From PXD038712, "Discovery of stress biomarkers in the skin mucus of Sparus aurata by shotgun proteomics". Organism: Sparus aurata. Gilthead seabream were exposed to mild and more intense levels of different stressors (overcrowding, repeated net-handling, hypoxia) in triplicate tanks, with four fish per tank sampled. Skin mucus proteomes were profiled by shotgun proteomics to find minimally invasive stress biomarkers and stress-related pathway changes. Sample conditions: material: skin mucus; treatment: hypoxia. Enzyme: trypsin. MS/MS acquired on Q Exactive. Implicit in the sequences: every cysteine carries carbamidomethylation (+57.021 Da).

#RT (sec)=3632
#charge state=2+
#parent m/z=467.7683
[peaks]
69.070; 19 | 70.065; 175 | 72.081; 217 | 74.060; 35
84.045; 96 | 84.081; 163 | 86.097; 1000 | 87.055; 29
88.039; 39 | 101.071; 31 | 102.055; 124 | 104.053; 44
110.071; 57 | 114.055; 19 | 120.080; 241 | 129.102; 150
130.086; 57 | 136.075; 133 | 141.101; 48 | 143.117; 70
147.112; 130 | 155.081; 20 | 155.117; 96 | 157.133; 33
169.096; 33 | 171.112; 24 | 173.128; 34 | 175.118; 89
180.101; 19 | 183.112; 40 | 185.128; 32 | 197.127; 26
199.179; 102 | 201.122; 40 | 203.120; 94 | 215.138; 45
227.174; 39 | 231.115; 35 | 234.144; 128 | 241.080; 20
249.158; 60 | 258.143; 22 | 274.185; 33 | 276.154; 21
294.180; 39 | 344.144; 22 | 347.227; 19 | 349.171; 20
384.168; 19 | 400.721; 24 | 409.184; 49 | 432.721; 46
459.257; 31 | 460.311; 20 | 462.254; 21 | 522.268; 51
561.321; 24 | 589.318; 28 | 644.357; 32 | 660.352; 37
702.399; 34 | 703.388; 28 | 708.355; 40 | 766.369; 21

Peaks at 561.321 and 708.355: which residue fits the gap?
With a residue mass of 147.035, methionine (M) with oxidation matches the gap of 147.034.

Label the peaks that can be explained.
147.11 -> y1, 234.14 -> y2, 349.17 -> y3, 462.25 -> y4, 561.32 -> y5, 708.36 -> y6, 227.17 -> b2, 129.10 -> y1-H2O, 130.09 -> y1-NH3, 644.36 -> y6-CH4SO, 199.18 -> a2, 459.26 -> p-NH3²⁺, 72.08 -> Imm-V, 84.08 -> Imm-K-NH3, 86.10 -> Imm-L/I, 88.04 -> Imm-D, 104.05 -> Imm-M

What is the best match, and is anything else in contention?
ILM[Oxidation]VLDSK
Confidence in the match: 99%

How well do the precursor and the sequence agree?
The calculated value is m/z 467.7675, and the resulting error is +1.6 ppm.